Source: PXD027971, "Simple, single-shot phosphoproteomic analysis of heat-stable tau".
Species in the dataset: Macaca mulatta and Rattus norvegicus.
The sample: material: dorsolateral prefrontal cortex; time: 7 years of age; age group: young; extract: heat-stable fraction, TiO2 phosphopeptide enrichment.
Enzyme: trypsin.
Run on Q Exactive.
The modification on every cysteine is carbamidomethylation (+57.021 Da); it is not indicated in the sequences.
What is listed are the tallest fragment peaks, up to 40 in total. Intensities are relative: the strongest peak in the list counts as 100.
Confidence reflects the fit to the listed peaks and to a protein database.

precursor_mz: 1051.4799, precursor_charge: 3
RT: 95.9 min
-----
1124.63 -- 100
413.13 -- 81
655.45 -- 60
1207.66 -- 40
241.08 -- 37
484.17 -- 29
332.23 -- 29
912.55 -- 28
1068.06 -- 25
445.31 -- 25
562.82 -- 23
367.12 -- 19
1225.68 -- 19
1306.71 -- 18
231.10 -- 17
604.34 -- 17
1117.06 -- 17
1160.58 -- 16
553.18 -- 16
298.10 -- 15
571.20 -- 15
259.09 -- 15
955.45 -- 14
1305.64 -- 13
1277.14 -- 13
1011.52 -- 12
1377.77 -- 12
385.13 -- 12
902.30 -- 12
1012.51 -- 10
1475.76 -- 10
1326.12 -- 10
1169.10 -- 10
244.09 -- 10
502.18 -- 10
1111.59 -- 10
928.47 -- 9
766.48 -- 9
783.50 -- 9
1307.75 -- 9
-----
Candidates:
1) EEGDASEDSPLSSASSQAVT(ph)PDEQPILGKK, probability 0.90
Chemical formula: C127H207N34O57P; Calculated mass: 3151.4082 Da; Precursor mass error: +3.1 ppm; Explained intensity: 84%; Bond coverage: 12 of 29; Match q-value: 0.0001
Labelled peaks:
- 231.10: a2
- 241.08: b2-H2O
- 244.09: int GDA
- 259.09: b2
- 298.10: b3-H2O
- 332.23: y3
- 413.13: b4-H2O
- 445.31: y4
- 484.17: b5-H2O
- 502.18: b5
- 562.82: y10 2+
- 571.20: b6-H2O
- 604.34: y11-H3PO4 2+
- 655.45: y6
- 766.48: y7-NH3
- 783.50: y7
- 902.30: b9-H2O
- 912.55: y8
- 1068.06: y21-H3PO4 2+
- 1111.59: y22-H3PO4 2+
- 1117.06: y21 2+
- 1124.63: y10
- 1160.58: y22 2+
- 1169.10: y23-H3PO4 2+
- 1207.66: y11-H3PO4
- 1277.14: y25-H3PO4 2+
- 1305.64: y11
- 1326.12: y25 2+
- 1377.77: y13-H3PO4
- 1475.76: y13